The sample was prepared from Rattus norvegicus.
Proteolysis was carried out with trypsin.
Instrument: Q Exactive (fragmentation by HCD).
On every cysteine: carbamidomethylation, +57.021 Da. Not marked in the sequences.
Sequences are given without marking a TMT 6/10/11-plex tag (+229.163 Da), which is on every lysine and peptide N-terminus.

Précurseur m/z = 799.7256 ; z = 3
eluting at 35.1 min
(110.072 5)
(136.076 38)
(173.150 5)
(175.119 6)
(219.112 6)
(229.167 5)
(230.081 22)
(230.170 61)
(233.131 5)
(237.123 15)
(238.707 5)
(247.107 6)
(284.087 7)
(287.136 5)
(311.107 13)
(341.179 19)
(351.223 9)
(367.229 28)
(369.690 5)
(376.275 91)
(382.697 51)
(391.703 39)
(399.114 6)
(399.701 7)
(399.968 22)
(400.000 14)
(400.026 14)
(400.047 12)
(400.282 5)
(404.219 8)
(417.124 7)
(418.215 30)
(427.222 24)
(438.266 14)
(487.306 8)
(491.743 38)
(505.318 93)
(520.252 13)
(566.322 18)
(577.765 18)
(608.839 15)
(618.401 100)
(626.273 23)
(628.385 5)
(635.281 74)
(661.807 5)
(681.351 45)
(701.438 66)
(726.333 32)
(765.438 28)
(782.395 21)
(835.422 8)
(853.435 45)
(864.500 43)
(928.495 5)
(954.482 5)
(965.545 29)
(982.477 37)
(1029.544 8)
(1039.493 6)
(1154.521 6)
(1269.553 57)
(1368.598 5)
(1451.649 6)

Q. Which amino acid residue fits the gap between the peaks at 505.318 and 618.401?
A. The match is leucine or isoleucine (L/I): gap 113.083, residue mass 113.084.

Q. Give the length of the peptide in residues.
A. Residues: 17.

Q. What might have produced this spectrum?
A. HAQDTAEGDDVTYM[Oxidation]LEK, 99%

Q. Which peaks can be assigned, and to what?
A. 376.275 is y1 | 505.318 is y2 | 618.401 is y3 | 765.438 is y4 | 928.495 is y5 | 1029.544 is y6 | 367.229 is b1 | 438.266 is b2 | 566.322 is b3 | 681.351 is b4 | 341.179 is b4(2+) | 782.395 is b5 | 391.703 is b5(2+) | 853.435 is b6 | 427.222 is b6(2+) | 982.477 is b7 | 491.743 is b7(2+) | 1039.493 is b8 | 520.252 is b8(2+) | 1154.521 is b9 | 577.765 is b9(2+) | 1269.553 is b10 | 635.281 is b10(2+) | 487.306 is y2-H2O | 701.438 is y4-CH4SO | 864.500 is y5-CH4SO | 965.545 is y6-CH4SO | 382.697 is b5-H2O(2+) | 835.422 is b6-H2O | 418.215 is b6-H2O(2+) | 626.273 is b10-H2O(2+) | 1451.649 is b12-H2O | 726.333 is b12-H2O(2+) | 954.482 is a7 | 311.107 is internal-YM[Oxidation] | 417.124 is internal-EGDD | 110.072 is imm H | 136.076 is imm Y | 230.170 is cleaved tag